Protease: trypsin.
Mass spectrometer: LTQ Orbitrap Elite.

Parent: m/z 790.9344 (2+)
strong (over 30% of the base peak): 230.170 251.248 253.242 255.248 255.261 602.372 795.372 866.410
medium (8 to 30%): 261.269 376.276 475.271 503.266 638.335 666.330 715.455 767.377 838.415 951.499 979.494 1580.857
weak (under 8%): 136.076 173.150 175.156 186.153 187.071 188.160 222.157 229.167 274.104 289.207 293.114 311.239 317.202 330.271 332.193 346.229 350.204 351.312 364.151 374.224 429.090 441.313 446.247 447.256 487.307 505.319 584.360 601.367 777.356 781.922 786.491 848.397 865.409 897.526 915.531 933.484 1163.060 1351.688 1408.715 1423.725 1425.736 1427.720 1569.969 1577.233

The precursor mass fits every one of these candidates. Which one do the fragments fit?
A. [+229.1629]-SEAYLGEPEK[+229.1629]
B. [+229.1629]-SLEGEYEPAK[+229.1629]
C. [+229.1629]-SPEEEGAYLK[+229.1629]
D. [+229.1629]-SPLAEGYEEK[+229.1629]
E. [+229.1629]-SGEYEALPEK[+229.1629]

It's E: [+229.1629]-SGEYEALPEK[+229.1629].

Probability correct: 0.99
Fragment matches:
136.08,immonium Y
230.17,tag ion
289.21,a1
317.20,b1
346.23,a2
364.15,YEA internal
374.22,b2
376.28,y1
475.27,a3
487.31,y2-H2O
503.27,b3
505.32,y2
584.36,y3-H2O
602.37,y3
638.34,a4
666.33,b4
715.46,y4
767.38,a5
777.36,b5-H2O
781.92,p-H2O 2+
786.49,y5
795.37,b5
838.42,a6
848.40,b6-H2O
866.41,b6
897.53,y6-H2O
915.53,y6
951.50,a7
979.49,b7
1580.86,p